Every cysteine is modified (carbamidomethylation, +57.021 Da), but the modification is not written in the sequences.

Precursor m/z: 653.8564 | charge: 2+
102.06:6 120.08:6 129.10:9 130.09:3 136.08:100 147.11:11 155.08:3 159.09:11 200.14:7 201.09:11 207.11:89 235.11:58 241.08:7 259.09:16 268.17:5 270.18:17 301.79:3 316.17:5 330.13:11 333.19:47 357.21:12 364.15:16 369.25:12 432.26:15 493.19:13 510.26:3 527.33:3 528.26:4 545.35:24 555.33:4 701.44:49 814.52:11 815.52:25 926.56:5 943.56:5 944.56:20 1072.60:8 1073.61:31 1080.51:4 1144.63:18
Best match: YAEEIGVLVWK 0.99
Precursor error: +1.0 ppm | Share of listed intensity explained: 79% | Source protein: RNA polymerase II transcription factor B subunit 2 (SMACR_00733, A0A8S9A1R6) | Protein's organism: Sordaria macrospora
What each peak is: 136.08: immonium Y; 207.11: a2; 235.11: b2; 701.44: y6; 333.19: y2; 545.35: y4; 270.18: internal IGV; 259.09: internal EE; 364.15: b3; 432.26: y3; 493.19: b4; 369.25: internal GVLV; 330.13: internal AEE; 814.52: y7; 201.09: internal AE; 159.09: immonium W; 147.11: y1; 129.10: y1-18; 1072.60: y9; 241.08: internal EE-18; 102.06: immonium E; 316.17: y2-17; 943.56: y8; 130.09: y1-17

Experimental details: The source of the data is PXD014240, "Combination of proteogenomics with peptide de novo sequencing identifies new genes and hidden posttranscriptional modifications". The sample was taken from Sordaria macrospora. Sample details: strain: R19027 (wild type); genotype: wild type; genome: PRJNA391581; material: mycelium; time: 7 days; medium: BMM liquid medium; method: trypsin digestion, pH 8. The proteins were cleaved with trypsin.